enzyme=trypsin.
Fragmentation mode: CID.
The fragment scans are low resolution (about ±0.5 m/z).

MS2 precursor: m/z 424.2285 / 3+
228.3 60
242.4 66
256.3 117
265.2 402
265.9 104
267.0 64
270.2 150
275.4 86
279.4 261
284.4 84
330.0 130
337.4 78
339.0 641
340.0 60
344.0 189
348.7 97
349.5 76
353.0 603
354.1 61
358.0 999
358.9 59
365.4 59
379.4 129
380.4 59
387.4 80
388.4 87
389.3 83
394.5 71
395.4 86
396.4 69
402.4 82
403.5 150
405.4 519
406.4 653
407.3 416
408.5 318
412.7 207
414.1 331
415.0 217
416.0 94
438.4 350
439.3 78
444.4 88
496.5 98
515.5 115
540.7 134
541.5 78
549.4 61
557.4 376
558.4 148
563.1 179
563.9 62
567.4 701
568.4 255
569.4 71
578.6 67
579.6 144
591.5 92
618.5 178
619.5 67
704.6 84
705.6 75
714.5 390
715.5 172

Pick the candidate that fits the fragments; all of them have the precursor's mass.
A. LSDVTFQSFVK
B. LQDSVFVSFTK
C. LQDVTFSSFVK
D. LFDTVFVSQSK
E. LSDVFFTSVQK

C, that is, LQDVTFSSFVK. Matched b and y ions by option: 2 for A, 6 for B, 10 for C, 1 for D and 3 for E.

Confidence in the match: 90%
Peaks accounted for:
| m/z | ion |
|---|---|
| 228.3 | y2-H2O |
| 242.4 | b2 |
| 279.4 | b5++ |
| 284.4 | y5++ |
| 353.0 | b6++ |
| 358.0 | y6++ |
| 515.5 | y9++ |
| 557.4 | b5 |
| 558.4 | b5 13C |
| 563.1 | b10++ |
| 567.4 | y5 |
| 568.4 | y5 13C |
| 579.6 | y10++ |
| 704.6 | b6 |
| 714.5 | y6 |
| 715.5 | y6 13C |